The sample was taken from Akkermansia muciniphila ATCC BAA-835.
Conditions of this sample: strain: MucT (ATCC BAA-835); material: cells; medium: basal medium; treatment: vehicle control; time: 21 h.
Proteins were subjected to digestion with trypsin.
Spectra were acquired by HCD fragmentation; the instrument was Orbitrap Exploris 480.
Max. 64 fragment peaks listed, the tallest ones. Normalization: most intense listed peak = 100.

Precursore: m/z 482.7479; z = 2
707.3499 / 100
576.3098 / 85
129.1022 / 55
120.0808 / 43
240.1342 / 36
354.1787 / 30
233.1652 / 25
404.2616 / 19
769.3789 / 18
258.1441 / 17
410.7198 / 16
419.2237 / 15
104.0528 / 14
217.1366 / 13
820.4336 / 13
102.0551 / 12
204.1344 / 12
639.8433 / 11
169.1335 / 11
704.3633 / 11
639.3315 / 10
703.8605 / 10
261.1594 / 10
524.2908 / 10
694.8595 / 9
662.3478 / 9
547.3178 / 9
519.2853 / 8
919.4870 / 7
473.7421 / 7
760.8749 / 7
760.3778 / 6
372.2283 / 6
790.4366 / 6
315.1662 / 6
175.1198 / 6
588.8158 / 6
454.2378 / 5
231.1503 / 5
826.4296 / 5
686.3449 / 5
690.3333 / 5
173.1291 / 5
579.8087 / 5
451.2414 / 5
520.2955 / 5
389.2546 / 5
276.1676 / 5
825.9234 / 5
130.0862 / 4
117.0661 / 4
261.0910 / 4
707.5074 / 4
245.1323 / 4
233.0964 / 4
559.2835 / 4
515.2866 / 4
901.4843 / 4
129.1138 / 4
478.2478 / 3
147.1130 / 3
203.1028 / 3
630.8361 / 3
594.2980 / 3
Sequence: GSIMGDKTR - 99%
Modifications: none | Formula: C38H69N13O14S | Calculated mass: 963.4808 Da | Intensity explained: 49% | Backbone bonds with an ion: 8 of 8 | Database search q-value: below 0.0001 | Species: Akkermansia muciniphila | Order not fixed by the main ion series: none
Interpreted peaks:
707.3499 / 100 "y6"
576.3098 / 85 "y5"
129.1022 / 55 "unknown"
120.0808 / 43 "unknown"
240.1342 / 36 "b3-H2O"
354.1787 / 30 "y6^2"
233.1652 / 25 "unknown"
404.2616 / 19 "y3"
769.3789 / 18 "unknown"
258.1441 / 17 "b3"
410.7198 / 16 "y7^2"
419.2237 / 15 "unknown"
104.0528 / 14 "Imm-M"
217.1366 / 13 "int. IM-CO"
820.4336 / 13 "y7"
102.0551 / 12 "unknown"
204.1344 / 12 "unknown"
639.8433 / 11 "unknown"
169.1335 / 11 "unknown"
704.3633 / 11 "unknown"
639.3315 / 10 "unknown"
703.8605 / 10 "unknown"
261.1594 / 10 "unknown"
524.2908 / 10 "unknown"
694.8595 / 9 "unknown"
662.3478 / 9 "unknown"
547.3178 / 9 "unknown"
519.2853 / 8 "y4"
919.4870 / 7 "unknown"
473.7421 / 7 "precursor-H2O^2"
760.8749 / 7 "unknown"
760.3778 / 6 "unknown"
372.2283 / 6 "unknown"
790.4366 / 6 "unknown"
315.1662 / 6 "unknown"
175.1198 / 6 "y1"
588.8158 / 6 "unknown"
454.2378 / 5 "y8^2"
231.1503 / 5 "unknown"
826.4296 / 5 "unknown"
686.3449 / 5 "unknown"
690.3333 / 5 "y6-NH3"
173.1291 / 5 "unknown"
579.8087 / 5 "unknown"
451.2414 / 5 "unknown"
520.2955 / 5 "unknown"
389.2546 / 5 "unknown"
276.1676 / 5 "y2"
825.9234 / 5 "unknown"
130.0862 / 4 "unknown"
117.0661 / 4 "a2"
261.0910 / 4 "unknown"
707.5074 / 4 "unknown"
245.1323 / 4 "int. IM"
233.0964 / 4 "unknown"
559.2835 / 4 "y5-NH3"
515.2866 / 4 "unknown"
901.4843 / 4 "unknown"
129.1138 / 4 "Imm-R"
478.2478 / 3 "unknown"
147.1130 / 3 "unknown"
203.1028 / 3 "unknown"
630.8361 / 3 "unknown"
594.2980 / 3 "unknown"